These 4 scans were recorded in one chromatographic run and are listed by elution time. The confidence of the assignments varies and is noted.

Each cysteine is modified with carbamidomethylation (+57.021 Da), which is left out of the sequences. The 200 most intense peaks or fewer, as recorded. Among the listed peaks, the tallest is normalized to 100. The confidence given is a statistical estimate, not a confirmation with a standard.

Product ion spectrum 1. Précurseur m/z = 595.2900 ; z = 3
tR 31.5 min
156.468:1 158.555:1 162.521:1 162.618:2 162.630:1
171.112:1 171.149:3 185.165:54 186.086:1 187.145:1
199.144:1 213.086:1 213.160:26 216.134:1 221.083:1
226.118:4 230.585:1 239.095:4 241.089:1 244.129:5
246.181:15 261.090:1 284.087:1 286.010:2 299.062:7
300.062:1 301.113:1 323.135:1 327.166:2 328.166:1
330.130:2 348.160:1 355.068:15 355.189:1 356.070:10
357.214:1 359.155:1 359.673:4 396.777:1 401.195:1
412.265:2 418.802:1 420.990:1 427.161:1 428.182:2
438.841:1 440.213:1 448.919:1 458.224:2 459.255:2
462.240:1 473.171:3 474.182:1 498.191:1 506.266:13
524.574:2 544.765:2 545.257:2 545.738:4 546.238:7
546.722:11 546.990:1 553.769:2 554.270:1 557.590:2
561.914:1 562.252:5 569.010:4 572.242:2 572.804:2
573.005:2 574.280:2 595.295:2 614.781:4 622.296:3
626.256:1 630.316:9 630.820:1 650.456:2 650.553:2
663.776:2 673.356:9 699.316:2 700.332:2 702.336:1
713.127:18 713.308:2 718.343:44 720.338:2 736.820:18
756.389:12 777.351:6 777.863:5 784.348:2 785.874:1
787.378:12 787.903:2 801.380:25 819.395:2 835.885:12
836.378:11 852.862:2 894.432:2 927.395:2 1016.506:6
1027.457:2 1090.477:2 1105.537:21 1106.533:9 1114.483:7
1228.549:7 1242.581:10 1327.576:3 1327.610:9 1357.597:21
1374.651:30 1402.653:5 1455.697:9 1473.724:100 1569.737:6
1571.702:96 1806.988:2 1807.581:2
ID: IVVDDKSKT[Phospho]PDMEVK - good
Modified residues: phosphorylation on T9; Theoretical neutral mass: 1782.8475 Da; Neutral mass: 1782.848 Da; Stretches of unproven order: K8-T9, P10-D11, M12-E13, V14-K15
Ions assigned:
171.149: int VV-CO
185.165: a2
199.144: int VV
213.086: int PD
213.160: b2
216.134: int KS
244.129: int DK
246.181: y2
261.090: int ME
330.130: int VDD
357.214: y3-H2O
359.155: int DDK
359.673: y6++
401.195: y7-H3PO4++
458.224: int VDDK
459.255: int DKSK
473.171: int PDME
506.266: y4
524.574: y13+++
572.242: int PDMEV
572.804: y10-H3PO4++
630.316: y11-H3PO4++
630.820: y11-H3PO4++ iso1
700.332: y6-H2O
718.343: y6
736.820: y12++
777.351: y13-H2O++
801.380: y7-H3PO4
835.885: y14++
1016.506: y9-H3PO4
1027.457: y8
1114.483: y9
1242.581: y10
1357.597: y11
1374.651: y12-H3PO4
1473.724: y13-H3PO4
1571.702: y13

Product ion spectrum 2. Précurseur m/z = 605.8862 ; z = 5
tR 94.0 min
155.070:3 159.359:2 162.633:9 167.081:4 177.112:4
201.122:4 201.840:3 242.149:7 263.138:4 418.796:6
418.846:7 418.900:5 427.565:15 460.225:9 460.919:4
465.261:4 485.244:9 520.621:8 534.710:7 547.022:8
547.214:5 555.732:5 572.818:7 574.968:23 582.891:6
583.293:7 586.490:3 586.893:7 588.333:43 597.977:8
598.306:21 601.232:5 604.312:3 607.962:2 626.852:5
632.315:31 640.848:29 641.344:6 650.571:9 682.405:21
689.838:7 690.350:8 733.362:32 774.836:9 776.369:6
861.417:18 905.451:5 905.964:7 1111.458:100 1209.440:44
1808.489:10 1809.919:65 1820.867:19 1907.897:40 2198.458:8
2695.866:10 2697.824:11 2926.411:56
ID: VRPS[Phospho]SIGHLVDHVIDDSPCQTFSNHK - tentative; alternatively VRPSS[Phospho]IGHLVDHVIDDSPCQTFSNHK - tentative
Neutral mass: 3024.395 Da
Ions assigned for the leading candidate:
460.225: b12+++
465.261: b9-H3PO4++
485.244: y4
632.315: y5
640.848: b12-H3PO4++
641.344: b12-H3PO4++ iso1
689.838: b12++
733.362: y6
774.836: y13++
861.417: y7
905.451: b17-H3PO4++
1809.919: b17-H3PO4
1820.867: b16
1907.897: b17

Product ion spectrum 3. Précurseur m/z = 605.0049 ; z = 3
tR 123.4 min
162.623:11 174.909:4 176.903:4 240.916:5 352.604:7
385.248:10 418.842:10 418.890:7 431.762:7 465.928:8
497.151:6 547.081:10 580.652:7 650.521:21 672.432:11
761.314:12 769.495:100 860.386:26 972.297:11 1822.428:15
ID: KT[Phospho]PEPGAVLAPAVTLLR - good
Modified residues: phosphorylation on T2; Theoretical neutral mass: 1811.9910 Da; Neutral mass: 1811.993 Da; Stretches of unproven order: K1-A7, L9-A10, A12-R17
Ions assigned:
385.248: y7++
672.432: y6
761.314: b7
769.495: y7
860.386: b8

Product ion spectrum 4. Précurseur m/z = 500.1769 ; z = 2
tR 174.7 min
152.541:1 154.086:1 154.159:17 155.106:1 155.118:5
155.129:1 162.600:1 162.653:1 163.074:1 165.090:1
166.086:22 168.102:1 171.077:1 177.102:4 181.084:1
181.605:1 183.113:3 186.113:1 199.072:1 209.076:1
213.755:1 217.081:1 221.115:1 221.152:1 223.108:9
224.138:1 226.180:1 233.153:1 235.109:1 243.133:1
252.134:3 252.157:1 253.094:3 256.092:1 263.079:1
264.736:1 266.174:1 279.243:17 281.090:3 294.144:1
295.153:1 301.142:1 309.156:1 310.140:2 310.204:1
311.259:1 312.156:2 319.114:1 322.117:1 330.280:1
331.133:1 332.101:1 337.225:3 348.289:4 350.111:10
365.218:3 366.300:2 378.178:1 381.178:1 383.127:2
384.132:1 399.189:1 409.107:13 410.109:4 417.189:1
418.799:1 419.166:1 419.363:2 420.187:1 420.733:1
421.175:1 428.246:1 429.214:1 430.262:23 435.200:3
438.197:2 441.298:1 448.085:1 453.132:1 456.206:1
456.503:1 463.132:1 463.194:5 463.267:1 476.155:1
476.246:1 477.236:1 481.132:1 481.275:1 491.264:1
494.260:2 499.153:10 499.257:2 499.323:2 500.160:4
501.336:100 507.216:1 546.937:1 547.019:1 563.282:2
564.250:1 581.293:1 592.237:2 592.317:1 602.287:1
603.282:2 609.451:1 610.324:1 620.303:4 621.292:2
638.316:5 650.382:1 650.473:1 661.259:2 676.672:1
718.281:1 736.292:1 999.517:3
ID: S[Phospho]LS[Phospho]VETGF - good; alternatively S[Phospho]LSVET[Phospho]GF - speculative
Modified residues: phosphorylation on S1 and phosphorylation on S3; Theoretical neutral mass: 998.3399 Da; Neutral mass: 998.339 Da; Stretches of unproven order: S1-L2, V4-T6
Ions assigned for the leading candidate:
166.086: y1
183.113: b2-H3PO4
223.108: y2
253.094: a2
263.079: b2-H2O
281.090: b2
350.111: b3-H3PO4
448.085: b3
621.292: y6-H3PO4
736.292: b7-H3PO4

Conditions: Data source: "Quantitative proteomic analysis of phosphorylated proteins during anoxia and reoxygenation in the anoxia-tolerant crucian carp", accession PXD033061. The material is from Carassius carassius. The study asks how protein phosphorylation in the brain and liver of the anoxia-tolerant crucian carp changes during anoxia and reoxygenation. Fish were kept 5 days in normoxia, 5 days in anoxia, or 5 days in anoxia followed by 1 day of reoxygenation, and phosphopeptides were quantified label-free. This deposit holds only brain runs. Sample details: material: brain; extract: phosphopeptides (TiO2 enrichment). Enzyme: trypsin. The instrument in this experiment was Q Exactive.